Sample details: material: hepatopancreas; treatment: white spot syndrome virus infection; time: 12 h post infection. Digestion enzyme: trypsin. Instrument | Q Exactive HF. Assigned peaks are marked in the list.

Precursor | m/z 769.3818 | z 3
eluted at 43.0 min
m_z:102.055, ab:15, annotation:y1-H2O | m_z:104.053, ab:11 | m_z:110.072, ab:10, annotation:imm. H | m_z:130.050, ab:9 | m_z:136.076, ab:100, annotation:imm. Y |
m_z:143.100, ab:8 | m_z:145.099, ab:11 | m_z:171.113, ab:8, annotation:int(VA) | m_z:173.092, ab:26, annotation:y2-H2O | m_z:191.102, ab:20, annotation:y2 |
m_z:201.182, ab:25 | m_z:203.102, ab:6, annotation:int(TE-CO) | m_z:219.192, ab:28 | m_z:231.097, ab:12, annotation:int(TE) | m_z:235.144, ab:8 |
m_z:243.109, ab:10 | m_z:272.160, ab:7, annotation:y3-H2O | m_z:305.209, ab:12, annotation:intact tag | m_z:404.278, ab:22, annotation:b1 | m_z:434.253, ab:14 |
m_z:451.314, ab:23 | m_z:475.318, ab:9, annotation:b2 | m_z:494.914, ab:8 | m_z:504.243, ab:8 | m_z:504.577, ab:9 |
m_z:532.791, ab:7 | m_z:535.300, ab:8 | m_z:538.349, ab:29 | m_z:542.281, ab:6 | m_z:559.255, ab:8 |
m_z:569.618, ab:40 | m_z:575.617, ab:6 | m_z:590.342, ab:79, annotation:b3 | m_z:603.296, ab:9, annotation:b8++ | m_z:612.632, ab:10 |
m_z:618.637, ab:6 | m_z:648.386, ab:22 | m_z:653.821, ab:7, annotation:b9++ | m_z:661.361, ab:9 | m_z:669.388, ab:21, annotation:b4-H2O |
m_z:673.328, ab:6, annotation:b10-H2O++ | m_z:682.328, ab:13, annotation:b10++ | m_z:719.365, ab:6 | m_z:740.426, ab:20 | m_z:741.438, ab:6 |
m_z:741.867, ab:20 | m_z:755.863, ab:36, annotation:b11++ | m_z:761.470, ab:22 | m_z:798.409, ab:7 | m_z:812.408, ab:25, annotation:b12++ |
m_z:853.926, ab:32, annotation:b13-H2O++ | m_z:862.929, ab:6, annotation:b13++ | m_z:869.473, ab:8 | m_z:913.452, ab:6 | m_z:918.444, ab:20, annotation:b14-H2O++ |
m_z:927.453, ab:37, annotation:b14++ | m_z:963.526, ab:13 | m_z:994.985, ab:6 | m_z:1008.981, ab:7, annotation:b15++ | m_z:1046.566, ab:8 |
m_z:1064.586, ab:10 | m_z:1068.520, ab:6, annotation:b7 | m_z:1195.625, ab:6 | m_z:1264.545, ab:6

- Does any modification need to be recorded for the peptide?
  Yes, the peptide has an iTRAQ 8-plex tag on the N-terminus.

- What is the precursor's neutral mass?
  Computed: 2305.124 Da. Method: (m/z − 1.00728) × 3.

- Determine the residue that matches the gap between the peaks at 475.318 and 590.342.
  Observed 115.024, residue mass 115.027, matched to aspartate (D).

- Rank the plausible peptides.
  (itraq8)-VADPEHDHTGFLTEYVAT (0.99)

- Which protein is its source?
  Mitogen-activated protein kinase (S5TBX9), residues 185 to 202 (not unique: other genes encoding it, 2).